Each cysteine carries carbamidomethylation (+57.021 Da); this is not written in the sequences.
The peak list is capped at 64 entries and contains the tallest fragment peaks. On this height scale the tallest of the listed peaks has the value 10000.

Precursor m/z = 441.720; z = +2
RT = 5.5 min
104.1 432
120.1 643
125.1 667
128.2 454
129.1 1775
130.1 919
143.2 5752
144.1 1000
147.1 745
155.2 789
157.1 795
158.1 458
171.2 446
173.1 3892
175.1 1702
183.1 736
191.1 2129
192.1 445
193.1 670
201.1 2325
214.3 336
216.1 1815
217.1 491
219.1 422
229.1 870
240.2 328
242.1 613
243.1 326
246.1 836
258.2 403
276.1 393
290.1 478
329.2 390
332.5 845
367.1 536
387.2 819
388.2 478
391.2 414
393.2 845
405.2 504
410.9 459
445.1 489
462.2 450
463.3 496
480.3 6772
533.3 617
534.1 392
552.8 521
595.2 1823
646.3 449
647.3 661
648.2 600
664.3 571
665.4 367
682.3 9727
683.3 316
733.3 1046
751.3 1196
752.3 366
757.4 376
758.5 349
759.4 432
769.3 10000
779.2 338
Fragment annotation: 175.1 y1 +R; 246.1 y2 +A; 393.2 y3 +F; 480.3 y4 +S; 595.2 y5 +D; 682.3 y6 +S; 769.3 y7 +S; 201.1 b2 +LS; 157.1 y1-H2O; 229.1 y2-NH3; 463.3 y4-NH3; 664.3 y6-H2O; 751.3 y7-H2O; 183.1 b2-H2O; 173.1 a2; 120.1 immonium F; 683.3 y6 isotope
Leading candidate: LSSDSFAR, very high, 99%
Formula: C37H59N11O14 | Monoisotopic mass: 881.4243 Da | Matched intensity: 56% | Cleavages seen: 7 of 7 | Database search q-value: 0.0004 | Precursor neutral mass: 881.425 Da | Residues the ladder does not order: none

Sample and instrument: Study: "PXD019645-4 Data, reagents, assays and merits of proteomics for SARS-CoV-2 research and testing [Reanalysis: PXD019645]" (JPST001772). The peptides result from digestion with trypsin. Measurements were performed with Orbitrap Fusion Lumos as the instrument. Fragment tolerance: 0.5 m/z.